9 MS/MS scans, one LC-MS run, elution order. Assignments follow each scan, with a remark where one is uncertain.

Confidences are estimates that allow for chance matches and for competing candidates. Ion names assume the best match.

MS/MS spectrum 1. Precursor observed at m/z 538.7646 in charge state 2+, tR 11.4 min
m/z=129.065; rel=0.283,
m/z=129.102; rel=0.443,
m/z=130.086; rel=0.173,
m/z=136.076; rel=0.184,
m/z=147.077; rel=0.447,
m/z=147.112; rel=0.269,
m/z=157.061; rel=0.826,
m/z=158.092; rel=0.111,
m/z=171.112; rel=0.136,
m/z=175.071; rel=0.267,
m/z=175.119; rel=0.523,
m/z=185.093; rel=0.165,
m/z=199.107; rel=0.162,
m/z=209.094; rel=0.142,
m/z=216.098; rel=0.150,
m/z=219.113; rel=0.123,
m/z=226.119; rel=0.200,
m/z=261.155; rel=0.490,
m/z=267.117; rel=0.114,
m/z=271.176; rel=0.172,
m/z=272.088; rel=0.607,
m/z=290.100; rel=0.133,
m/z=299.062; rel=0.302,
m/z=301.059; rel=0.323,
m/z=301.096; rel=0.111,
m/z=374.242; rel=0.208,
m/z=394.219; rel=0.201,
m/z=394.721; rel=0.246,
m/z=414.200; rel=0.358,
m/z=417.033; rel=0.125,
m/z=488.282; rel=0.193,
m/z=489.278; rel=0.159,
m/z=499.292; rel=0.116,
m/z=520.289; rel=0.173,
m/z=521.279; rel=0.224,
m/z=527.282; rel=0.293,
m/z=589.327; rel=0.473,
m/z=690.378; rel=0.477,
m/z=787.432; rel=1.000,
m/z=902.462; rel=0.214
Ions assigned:
147.112  y1 +K
261.155  y2 +N
374.242  y3 +I
488.282  y4 +N
589.327  y5 +T
690.378  y6 +T
787.432  y7 +P
394.219  y7++
902.462  y8 +D
175.071  b2 +SS
290.100  b3 +D
129.102  y1-H2O
130.086  y1-NH3
157.061  b2-H2O
272.088  b3-H2O
147.077  a2
171.112  int. PT-CO
199.107  int. PT
216.098  int. TN
414.200  int. PTTN
527.282  int. PTTNI
Candidate peptides:
1. SSDPTTNINK (0.99)

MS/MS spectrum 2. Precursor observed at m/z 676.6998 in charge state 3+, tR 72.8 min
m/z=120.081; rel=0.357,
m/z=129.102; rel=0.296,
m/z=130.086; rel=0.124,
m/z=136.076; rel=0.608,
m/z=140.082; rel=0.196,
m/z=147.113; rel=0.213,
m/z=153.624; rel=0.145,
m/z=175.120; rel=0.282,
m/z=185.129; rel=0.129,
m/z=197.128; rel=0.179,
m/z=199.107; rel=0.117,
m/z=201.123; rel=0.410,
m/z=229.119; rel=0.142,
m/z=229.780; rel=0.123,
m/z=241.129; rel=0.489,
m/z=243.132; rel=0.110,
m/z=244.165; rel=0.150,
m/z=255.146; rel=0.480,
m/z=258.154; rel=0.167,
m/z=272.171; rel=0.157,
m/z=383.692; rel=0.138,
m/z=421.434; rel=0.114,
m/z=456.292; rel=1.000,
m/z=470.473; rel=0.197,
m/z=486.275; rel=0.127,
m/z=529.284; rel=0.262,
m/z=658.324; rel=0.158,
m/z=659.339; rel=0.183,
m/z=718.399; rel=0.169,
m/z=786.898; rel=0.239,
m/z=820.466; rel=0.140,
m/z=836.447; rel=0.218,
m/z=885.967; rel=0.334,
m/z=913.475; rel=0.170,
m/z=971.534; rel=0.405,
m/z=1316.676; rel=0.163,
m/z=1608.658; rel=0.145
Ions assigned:
175.120  y1 +R
272.171  y2 +P
456.292  y4 +AL
718.399  y6 +FN(deam)
971.534  y9 +PGV
486.275  y9++
885.967  y16++
258.154  b2 +TR
529.284  b9++
786.898  b14++
255.146  y2-NH3
241.129  b2-NH3
185.129  int. AL
201.123  int. TV
120.081  immonium F
Candidate peptides:
1. TRPQMSTVRPGVFN(deam)ALPR (0.90)

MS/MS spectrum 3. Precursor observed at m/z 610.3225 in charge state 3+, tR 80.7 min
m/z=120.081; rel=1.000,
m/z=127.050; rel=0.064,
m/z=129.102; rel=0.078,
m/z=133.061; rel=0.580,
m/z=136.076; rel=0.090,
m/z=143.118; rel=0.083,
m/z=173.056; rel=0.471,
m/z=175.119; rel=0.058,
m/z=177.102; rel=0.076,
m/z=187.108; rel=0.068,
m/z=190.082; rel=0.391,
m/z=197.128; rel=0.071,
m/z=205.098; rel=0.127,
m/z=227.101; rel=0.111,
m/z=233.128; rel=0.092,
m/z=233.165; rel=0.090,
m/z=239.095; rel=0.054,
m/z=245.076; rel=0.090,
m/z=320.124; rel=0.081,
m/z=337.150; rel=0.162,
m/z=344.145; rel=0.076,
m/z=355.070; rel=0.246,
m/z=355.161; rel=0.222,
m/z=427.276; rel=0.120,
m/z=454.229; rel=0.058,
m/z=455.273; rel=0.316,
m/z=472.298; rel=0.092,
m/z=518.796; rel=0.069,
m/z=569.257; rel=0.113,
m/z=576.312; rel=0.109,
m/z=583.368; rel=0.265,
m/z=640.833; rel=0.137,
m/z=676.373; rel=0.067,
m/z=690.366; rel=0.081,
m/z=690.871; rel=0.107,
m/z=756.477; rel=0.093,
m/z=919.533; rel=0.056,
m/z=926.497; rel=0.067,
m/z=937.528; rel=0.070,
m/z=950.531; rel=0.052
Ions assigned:
133.061  y1 +N
190.082  y2 +G
337.150  y3 +F
518.796  b9++
576.312  b10++ +D
640.833  b11++ +E
690.366  b12++ +V
173.056  y2-NH3
320.124  y3-NH3
177.102  int. FG-CO
205.098  int. FG
227.101  int. PE
245.076  int. DE
344.145  int. DEV
355.161  int. PEQ
120.081  immonium F
690.871  b12++ 13C
Candidate peptides:
1. RANVKPEQIDEVIFGN (0.90)

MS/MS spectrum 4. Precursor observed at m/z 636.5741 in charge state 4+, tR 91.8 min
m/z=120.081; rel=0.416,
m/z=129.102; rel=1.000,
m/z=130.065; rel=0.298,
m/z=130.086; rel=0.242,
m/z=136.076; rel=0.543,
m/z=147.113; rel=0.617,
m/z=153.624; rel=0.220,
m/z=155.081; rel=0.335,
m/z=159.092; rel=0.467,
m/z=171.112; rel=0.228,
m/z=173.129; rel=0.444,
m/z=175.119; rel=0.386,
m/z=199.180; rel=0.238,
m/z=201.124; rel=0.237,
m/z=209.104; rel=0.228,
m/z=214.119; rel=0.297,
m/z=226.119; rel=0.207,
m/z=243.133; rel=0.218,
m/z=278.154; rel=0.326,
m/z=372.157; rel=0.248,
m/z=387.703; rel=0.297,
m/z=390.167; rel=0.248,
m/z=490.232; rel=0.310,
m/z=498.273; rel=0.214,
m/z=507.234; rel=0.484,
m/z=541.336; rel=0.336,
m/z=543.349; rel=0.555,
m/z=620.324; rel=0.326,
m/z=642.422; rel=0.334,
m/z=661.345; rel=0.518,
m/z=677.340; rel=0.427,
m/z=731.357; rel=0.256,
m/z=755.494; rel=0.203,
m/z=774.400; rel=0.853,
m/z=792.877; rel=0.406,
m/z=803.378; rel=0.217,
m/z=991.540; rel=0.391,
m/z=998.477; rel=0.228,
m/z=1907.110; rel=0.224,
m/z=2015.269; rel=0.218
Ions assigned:
175.119  y1 +R
507.234  y4 +ATC(cam)
620.324  y5 +L
677.340  y6 +G
774.400  y7 +P
387.703  y7++
498.273  b4
661.345  b5 +Y
792.877  b13++
136.076  immonium Y
Candidate peptides:
1. RNNIYIPTLC(cam)HSDALPGLATC(cam)R at M+1 (0.90)

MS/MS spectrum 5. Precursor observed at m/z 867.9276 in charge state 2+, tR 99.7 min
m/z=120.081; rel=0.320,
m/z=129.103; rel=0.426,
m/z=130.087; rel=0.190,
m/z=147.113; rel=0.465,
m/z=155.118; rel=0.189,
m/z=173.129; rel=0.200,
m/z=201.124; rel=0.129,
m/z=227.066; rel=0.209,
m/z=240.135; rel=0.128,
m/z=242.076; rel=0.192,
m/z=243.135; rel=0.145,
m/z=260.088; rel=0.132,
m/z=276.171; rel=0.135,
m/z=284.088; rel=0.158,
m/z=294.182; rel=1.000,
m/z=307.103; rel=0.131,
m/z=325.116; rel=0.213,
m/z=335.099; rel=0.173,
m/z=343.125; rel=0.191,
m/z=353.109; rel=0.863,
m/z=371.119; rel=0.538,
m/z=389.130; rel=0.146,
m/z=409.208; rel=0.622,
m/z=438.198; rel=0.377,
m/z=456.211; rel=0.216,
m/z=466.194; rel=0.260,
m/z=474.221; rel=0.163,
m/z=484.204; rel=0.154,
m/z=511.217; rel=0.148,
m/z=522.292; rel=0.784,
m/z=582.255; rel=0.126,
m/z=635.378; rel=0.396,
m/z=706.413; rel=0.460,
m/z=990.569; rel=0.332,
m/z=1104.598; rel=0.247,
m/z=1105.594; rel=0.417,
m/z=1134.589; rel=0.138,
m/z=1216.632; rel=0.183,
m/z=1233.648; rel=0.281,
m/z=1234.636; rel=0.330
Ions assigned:
147.113  y1 +K
294.182  y2 +F
409.208  y3 +D
522.292  y4 +I
635.378  y5 +I
706.413  y6 +A
990.569  y9 +GNI
1104.598  y10 +N
1233.648  y11 +E
389.130  b4
129.103  y1-H2O
130.087  y1-NH3
276.171  y2-H2O
1216.632  y11-NH3
227.066  b2-H2O
284.088  b3-H2O
371.119  b4-H2O
484.204  b5-H2O
173.129  int. SI-CO
201.124  int. SI
242.076  int. N(deam)GS-H2O
243.135  int. IE
260.088  int. N(deam)GS
120.081  immonium F
Candidate peptides:
1. EN(deam)GSIENGNIAIIDFK (0.98)

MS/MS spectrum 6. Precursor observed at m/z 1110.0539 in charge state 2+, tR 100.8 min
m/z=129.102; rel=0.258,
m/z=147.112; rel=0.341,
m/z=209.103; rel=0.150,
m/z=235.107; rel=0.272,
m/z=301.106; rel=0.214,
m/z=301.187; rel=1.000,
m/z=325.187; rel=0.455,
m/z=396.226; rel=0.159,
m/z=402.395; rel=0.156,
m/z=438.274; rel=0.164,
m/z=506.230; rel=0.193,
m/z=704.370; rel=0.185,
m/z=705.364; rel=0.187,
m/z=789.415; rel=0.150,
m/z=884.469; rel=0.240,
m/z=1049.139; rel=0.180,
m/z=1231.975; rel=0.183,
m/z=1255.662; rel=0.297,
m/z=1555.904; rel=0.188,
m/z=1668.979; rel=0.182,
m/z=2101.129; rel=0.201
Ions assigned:
147.112  y1 +K
301.187  y3 +PG
884.469  y8
235.107  b2 +AY
506.230  b5 +AEA
704.370  b7 +VV
129.102  y1-H2O
325.187  int. PNL
Candidate peptides:
1. AYAEAVVLDESVSPNLC(cam)VPGK at M+1 (0.90)

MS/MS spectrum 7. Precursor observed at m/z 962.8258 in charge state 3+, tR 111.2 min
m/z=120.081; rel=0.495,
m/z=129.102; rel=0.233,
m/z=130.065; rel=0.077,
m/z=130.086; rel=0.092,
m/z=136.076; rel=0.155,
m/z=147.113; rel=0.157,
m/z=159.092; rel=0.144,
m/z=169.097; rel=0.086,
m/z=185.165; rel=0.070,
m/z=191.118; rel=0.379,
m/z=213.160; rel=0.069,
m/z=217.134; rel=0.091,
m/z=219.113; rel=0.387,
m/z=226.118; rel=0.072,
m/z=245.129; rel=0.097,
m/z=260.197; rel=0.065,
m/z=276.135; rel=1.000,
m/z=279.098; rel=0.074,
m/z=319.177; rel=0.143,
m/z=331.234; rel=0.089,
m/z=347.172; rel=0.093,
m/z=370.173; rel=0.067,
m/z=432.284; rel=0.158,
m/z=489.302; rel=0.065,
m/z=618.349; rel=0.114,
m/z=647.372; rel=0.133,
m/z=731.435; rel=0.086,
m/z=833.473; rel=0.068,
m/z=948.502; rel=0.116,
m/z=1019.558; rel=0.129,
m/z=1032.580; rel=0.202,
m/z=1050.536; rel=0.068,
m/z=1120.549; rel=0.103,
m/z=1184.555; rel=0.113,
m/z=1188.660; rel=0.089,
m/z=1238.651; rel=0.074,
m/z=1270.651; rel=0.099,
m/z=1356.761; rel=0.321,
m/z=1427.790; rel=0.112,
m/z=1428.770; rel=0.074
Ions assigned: nothing assigned
Candidate peptides: no confident match

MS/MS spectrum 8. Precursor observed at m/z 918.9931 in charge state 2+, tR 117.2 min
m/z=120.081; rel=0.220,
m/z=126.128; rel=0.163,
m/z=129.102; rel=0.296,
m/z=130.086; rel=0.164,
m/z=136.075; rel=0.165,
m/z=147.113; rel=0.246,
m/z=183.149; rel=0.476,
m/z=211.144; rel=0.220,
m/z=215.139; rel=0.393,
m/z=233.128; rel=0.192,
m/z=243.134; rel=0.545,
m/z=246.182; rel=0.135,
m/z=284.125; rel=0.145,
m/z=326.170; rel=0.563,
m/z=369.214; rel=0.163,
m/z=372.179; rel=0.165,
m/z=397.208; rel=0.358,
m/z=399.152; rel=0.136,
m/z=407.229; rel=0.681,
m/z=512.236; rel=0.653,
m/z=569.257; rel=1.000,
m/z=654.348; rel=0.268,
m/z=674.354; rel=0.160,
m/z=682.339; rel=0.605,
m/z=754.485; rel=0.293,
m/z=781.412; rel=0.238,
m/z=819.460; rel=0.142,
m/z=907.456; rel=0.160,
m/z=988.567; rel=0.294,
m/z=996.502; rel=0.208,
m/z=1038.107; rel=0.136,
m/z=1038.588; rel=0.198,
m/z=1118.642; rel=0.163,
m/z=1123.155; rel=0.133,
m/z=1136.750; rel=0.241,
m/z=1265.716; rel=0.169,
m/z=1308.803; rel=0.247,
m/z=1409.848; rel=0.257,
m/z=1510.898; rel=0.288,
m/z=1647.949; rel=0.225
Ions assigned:
147.113  y1 +K
407.229  y3 +PY
819.460  y7
1118.642  y10 +SIV
1265.716  y11 +F
243.134  b2 +LE
372.179  b3 +E
129.102  y1-H2O
130.086  y1-NH3
215.139  a2
397.208  int. EGIP
120.081  immonium F
136.075  immonium Y
Candidate peptides:
1. LEEAGAFSIVLEGIPYK at M+1 (0.90)

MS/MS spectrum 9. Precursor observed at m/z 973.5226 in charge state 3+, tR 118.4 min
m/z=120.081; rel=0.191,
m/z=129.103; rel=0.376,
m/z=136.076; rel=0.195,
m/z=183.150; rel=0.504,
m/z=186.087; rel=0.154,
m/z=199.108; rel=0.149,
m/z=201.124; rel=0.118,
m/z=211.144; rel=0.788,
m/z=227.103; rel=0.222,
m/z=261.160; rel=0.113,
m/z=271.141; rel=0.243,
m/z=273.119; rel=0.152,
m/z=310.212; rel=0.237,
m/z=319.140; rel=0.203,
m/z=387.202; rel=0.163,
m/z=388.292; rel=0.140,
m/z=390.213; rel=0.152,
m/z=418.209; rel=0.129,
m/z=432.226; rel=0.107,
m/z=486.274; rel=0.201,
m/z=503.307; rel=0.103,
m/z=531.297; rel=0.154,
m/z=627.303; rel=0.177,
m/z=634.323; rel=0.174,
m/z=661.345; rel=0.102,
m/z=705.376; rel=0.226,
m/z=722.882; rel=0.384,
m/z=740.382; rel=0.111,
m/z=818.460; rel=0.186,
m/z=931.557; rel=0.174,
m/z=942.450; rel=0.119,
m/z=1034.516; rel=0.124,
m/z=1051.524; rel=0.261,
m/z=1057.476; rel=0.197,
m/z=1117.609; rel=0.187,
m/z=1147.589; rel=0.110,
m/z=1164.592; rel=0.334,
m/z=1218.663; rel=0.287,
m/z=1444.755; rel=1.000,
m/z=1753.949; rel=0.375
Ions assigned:
388.292  y3 +IKK
705.376  y6 +SDD
818.460  y7 +I
931.557  y8 +L
1117.609  y10 +GE
1218.663  y11 +T
1444.755  y13 +PE
722.882  y13++
1753.949  y16 +PLV
271.141  b3 +VGN
418.209  b4 +F
531.297  b5 +L
1051.524  b10
1164.592  b11 +I
661.345  b6-NH3
1147.589  b11-NH3
129.103  a2
390.213  a4
183.150  int. IP-CO
186.087  int. GQ
199.108  int. PE-CO
201.124  int. IS
211.144  int. IP
227.103  int. PE
261.160  int. FL
273.119  int. SGQ
310.212  int. PLV
319.140  int. GNF
432.226  int. GNFL
627.303  int. PETGEL
120.081  immonium F
Candidate peptides:
1. VGNFLFTSGQIPLVPETGELISDDIKK at M+1 (0.90)

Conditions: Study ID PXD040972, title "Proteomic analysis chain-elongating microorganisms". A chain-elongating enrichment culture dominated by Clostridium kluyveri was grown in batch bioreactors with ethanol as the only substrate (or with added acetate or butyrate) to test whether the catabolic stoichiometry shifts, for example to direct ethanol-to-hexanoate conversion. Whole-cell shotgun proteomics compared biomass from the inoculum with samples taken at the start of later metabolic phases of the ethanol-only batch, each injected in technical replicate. The enzyme used for digestion was trypsin. Tandem mass spectra were obtained on Q Exactive by means of HCD fragmentation.